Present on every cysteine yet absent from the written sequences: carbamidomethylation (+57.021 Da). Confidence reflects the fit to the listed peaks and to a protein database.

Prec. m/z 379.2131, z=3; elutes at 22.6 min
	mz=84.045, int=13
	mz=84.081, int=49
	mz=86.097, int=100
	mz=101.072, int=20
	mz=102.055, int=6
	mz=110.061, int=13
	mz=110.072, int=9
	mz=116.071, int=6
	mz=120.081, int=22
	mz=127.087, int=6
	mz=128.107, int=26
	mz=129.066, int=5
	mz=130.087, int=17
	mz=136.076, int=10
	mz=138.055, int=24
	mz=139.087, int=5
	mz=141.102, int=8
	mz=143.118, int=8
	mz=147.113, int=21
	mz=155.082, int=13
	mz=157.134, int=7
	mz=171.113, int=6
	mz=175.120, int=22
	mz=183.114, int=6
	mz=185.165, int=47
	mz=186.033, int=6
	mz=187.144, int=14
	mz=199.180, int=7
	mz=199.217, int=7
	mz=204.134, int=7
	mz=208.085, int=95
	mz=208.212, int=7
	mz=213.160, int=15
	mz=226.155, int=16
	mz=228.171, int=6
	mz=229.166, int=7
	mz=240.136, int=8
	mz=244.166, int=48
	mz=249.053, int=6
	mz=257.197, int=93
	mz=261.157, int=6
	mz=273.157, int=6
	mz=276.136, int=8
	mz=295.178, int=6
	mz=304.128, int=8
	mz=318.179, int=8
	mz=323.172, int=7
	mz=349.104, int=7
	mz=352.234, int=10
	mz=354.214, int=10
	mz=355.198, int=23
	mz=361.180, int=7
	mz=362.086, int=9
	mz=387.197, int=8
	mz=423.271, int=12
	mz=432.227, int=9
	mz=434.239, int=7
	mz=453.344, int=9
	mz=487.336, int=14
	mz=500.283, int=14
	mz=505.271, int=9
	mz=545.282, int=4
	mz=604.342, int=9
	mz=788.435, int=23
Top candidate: GAFQKVAATSR
Match confidence: probable, 90%
Modifications: none
Chemical formula: C49H82N16O15
Precursor mass error: +2.6 ppm
Cleavages seen: 6 of 10
Neutral mass: 1134.617 Da
Residues the ladder does not order: G1-A2, Q4-K5, A8-S10
Peaks accounted for:
	mz=84.045, int=13, ion=Imm-Q-NH3
	mz=84.081, int=49, ion=Imm-K-NH3
	mz=86.097, int=100, ion=?
	mz=101.072, int=20, ion=a2
	mz=102.055, int=6, ion=?
	mz=110.061, int=13, ion=?
	mz=110.072, int=9, ion=?
	mz=116.071, int=6, ion=?
	mz=120.081, int=22, ion=Imm-F
	mz=127.087, int=6, ion=?
	mz=128.107, int=26, ion=?
	mz=129.066, int=5, ion=b2
	mz=130.087, int=17, ion=?
	mz=136.076, int=10, ion=?
	mz=138.055, int=24, ion=?
	mz=139.087, int=5, ion=?
	mz=141.102, int=8, ion=?
	mz=143.118, int=8, ion=?
	mz=147.113, int=21, ion=?
	mz=155.082, int=13, ion=?
	mz=157.134, int=7, ion=?
	mz=171.113, int=6, ion=?
	mz=175.120, int=22, ion=y1
	mz=183.114, int=6, ion=?
	mz=185.165, int=47, ion=?
	mz=186.033, int=6, ion=?
	mz=187.144, int=14, ion=?
	mz=199.180, int=7, ion=?
	mz=199.217, int=7, ion=?
	mz=204.134, int=7, ion=?
	mz=208.085, int=95, ion=?
	mz=208.212, int=7, ion=?
	mz=213.160, int=15, ion=?
	mz=226.155, int=16, ion=?
	mz=228.171, int=6, ion=?
	mz=229.166, int=7, ion=?
	mz=240.136, int=8, ion=?
	mz=244.166, int=48, ion=?
	mz=249.053, int=6, ion=?
	mz=257.197, int=93, ion=?
	mz=261.157, int=6, ion=?
	mz=273.157, int=6, ion=?
	mz=276.136, int=8, ion=b3
	mz=295.178, int=6, ion=?
	mz=304.128, int=8, ion=?
	mz=318.179, int=8, ion=?
	mz=323.172, int=7, ion=?
	mz=349.104, int=7, ion=?
	mz=352.234, int=10, ion=?
	mz=354.214, int=10, ion=?
	mz=355.198, int=23, ion=?
	mz=361.180, int=7, ion=?
	mz=362.086, int=9, ion=?
	mz=387.197, int=8, ion=?
	mz=423.271, int=12, ion=?
	mz=432.227, int=9, ion=?
	mz=434.239, int=7, ion=y4
	mz=453.344, int=9, ion=?
	mz=487.336, int=14, ion=?
	mz=500.283, int=14, ion=?
	mz=505.271, int=9, ion=y5
	mz=545.282, int=4, ion=?
	mz=604.342, int=9, ion=y6
	mz=788.435, int=23, ion=?

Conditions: Sample: Saccharomyces cerevisiae. Sample details: strain: S288C (BY4741); material: cells; extract: anti-MYC immunoprecipitate. The enzyme used for digestion was trypsin. Acquired on Q Exactive HF.